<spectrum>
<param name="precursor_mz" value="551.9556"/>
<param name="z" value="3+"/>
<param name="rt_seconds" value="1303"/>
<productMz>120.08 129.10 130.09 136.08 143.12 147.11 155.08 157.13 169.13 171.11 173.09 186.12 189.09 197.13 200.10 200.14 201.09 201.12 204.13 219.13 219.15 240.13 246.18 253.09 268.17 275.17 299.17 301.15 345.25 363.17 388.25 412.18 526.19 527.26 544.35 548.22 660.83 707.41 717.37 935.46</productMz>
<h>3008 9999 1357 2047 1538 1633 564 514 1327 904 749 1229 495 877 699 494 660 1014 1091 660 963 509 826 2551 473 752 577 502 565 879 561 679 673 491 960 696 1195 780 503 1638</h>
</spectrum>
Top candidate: VFKEEGQEYAQVVK, 90%
Modifications: none
Elemental formula: C75H116N18O24
Precursor error: +2.4 ppm
Explained intensity: 50%
Backbone bonds with an ion: 5 of 13
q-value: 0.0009
Measured neutral mass: 1652.845 Da
Termini: one end was not made by the enzyme
Order not shown by the fragments: V1-E8, A10-Q11
Peaks accounted for: [(147.11, "y1 +K"), (246.18, "y2 +V"), (345.25, "y3 +V"), (544.35, "y5 +AQ"), (707.41, "y6 +Y"), (129.10, "y1-H2O"), (130.09, "y1-NH3"), (219.15, "a2"), (299.17, "AQV internal"), (363.17, "YAQ internal"), (120.08, "imm. F"), (136.08, "imm. Y")]

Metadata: Recorded for this sample: organism: Alternaria alternata; material: resting conidia. Digestion was done with trypsin. The peptides were measured on Q Exactive.